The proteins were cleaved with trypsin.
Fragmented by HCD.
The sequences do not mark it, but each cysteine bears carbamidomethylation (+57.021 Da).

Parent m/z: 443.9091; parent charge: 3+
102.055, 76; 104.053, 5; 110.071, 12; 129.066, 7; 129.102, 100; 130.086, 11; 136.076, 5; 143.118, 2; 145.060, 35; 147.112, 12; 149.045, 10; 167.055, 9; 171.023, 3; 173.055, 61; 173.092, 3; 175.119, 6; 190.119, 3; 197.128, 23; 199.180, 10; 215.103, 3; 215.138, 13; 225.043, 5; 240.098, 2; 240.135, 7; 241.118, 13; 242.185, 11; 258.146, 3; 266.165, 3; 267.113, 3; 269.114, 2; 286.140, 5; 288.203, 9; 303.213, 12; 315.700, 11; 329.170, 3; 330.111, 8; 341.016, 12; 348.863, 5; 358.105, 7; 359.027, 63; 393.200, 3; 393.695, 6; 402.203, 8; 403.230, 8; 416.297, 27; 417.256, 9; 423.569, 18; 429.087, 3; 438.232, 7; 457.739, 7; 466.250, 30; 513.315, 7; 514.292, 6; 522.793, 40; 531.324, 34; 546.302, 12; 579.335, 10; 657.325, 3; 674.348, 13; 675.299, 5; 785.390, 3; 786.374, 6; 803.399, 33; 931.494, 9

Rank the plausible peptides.
[Carbamyl]-EILKEQENRK
Probability correct: 99%

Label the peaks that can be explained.
immonium E = 102.06, y1-H2O = 129.10, y1-NH3 = 130.09, a1 = 145.06, y1 = 147.11, b1 = 173.06, a2 = 258.15, b2 = 286.14, y2 = 303.21, y5-NH3^2 = 329.17, y8^3 = 348.86, y6-H2O^2 = 393.20, y6^2 = 402.20, y3 = 417.26, parent-NH3^3 = 438.23, y7-NH3^2 = 457.74, y7^2 = 466.25, y8^2 = 522.79, y4 = 546.30, y9^2 = 579.34, y5-NH3 = 657.33, y6-H2O = 785.39, y6-NH3 = 786.37, y6 = 803.40, y7 = 931.49